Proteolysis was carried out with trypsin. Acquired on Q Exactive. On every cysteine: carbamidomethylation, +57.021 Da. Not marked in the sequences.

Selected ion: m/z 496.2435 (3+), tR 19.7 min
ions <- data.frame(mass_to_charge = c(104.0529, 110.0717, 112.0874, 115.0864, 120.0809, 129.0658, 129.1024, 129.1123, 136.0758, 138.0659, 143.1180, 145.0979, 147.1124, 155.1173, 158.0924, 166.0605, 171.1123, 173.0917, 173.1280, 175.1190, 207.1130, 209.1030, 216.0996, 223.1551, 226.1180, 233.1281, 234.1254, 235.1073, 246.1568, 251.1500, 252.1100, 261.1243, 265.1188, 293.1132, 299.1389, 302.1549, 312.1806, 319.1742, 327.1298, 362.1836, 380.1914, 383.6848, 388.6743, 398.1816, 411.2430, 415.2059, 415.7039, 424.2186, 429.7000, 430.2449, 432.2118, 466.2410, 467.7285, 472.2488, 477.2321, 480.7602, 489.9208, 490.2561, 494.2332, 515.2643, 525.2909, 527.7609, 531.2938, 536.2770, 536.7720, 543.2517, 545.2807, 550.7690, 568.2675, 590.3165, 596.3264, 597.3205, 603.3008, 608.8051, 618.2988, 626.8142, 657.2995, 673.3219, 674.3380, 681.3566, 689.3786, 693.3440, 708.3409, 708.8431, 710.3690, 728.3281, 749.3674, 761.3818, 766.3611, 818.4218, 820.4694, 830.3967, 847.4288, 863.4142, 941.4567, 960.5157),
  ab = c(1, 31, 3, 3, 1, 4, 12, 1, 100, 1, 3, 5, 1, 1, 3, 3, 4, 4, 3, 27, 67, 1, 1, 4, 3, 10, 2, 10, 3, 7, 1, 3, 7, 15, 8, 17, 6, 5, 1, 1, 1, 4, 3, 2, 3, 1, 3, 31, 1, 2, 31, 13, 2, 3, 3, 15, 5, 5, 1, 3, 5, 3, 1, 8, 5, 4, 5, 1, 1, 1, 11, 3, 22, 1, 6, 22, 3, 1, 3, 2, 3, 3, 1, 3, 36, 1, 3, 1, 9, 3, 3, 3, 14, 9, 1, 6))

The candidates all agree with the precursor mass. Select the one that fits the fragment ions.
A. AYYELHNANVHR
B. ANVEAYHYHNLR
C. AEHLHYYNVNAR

It's A: AYYELHNANVHR. Matched b and y ions: 14 for A, 3 for B and 4 for C.

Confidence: firm, 99%
Interpreted peaks: 136.0758: imm Y, 207.1130: a2, 710.3690: y6, 424.2186: y7++, 110.0717: imm H, 175.1190: y1, 626.8142: y10++, 480.7602: y8++, 293.1132: int(YE), 847.4288: y7, 596.3264: y5, 235.1073: b2, 536.2770: y9-H2O++, 265.1188: int(YE-CO), 251.1500: int(LH), 312.1806: y2, 618.2988: y10-NH3++, 960.5157: y8, 545.2807: y9++, 525.2909: y4, 536.7720: y9-NH3++, 223.1551: int(LH-CO), 158.0924: y1-NH3, 693.3440: y6-NH3, 411.2430: y3, 415.7039: y7-NH3++, 112.0874: imm R-NH3, 830.3967: y7-NH3, 472.2488: y8-NH3++, 708.3409: y11++, 380.1914: int(ELH), 362.1836: int(ELH-H2O), 252.1100: int(HN), 129.1123: imm R, 494.2332: int(ELHN)